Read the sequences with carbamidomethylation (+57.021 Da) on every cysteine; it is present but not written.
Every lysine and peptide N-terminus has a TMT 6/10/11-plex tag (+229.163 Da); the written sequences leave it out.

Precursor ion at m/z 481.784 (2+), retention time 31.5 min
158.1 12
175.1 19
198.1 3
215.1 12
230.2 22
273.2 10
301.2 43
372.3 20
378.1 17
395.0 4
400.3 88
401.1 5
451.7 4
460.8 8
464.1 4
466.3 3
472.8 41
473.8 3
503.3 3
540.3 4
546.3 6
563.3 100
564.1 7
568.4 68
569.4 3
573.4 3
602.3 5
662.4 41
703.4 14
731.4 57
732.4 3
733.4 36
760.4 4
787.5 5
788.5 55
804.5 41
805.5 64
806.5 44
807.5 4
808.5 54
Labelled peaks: 175.1 -> y(1) | 466.3 -> y(4) | 563.3 -> y(5) | 662.4 -> y(6) | 301.2 -> b(1) | 400.3 -> b(2) | 568.4 -> b(4) | 731.4 -> b(5) | 788.5 -> b(6) | 158.1 -> y(1)-NH3 | 215.1 -> y(2)-NH3 | 378.1 -> y(3)-NH3 | 546.3 -> y(5)-NH3 | 273.2 -> a(1) | 372.3 -> a(2) | 540.3 -> a(4) | 703.4 -> a(5) | 760.4 -> a(6) | 472.8 -> p-H2O++ | 401.1 -> b(2) iso1 | 564.1 -> y(5) iso1 | 569.4 -> b(4) iso1 | 732.4 -> b(5) iso1
Shortlist: {"AVPAYGR": 0.99}
Formula: C41[13C]4H72N11[15N]O11; Calculated mass: 961.5548 Da; Matched intensity: 67%; Backbone bonds with an ion: 6 of 6; Protein's organism: Homo sapiens

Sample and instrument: Species of origin: Homo sapiens. Protein digestion was performed with trypsin. Acquired on Orbitrap Fusion Lumos with CID. Fragment m/z values are accurate only to about 0.5.